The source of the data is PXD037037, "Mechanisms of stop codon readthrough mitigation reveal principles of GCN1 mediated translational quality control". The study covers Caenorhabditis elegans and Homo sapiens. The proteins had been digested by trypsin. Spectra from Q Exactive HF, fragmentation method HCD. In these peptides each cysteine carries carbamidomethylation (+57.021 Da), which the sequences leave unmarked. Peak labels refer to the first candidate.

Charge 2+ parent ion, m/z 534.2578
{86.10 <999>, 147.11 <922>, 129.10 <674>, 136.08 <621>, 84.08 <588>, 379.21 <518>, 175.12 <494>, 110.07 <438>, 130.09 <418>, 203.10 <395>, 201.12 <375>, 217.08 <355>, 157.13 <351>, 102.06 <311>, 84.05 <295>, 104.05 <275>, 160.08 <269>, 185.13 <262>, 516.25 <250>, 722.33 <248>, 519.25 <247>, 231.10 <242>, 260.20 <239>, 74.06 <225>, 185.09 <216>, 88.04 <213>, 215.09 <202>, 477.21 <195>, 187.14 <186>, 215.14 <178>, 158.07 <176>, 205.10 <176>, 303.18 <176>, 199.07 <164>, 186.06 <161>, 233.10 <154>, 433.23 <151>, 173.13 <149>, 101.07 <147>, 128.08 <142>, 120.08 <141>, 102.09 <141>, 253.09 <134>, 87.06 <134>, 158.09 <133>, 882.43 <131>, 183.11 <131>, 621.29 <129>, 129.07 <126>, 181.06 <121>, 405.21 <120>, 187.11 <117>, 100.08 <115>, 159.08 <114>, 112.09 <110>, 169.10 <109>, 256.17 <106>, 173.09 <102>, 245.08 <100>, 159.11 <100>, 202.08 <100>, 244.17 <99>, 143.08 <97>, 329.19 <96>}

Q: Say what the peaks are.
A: 147.11 [y1 +K], 405.21 [y4 +SNG], 621.29 [y6 +TD], 722.33 [y7 +T], 233.10 [b2 +MT], 129.10 [y1-H2O], 130.09 [y1-NH3], 187.11 [y2-NH3], 215.09 [b2-H2O], 205.10 [a2], 74.06 [imm. T], 84.08 [imm. K-NH3], 86.10 [imm. L/I], 87.06 [imm. N], 88.04 [imm. D], 104.05 [imm. M]

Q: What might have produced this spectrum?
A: MTITTDSNGK (0.99)

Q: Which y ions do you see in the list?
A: y1, y4, y6 and y7.

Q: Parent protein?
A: Remorin_C domain-containing protein (hpo-32, P91017, Caenorhabditis elegans), residues 303 to 312.

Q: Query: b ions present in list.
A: b2.

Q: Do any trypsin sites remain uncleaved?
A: No.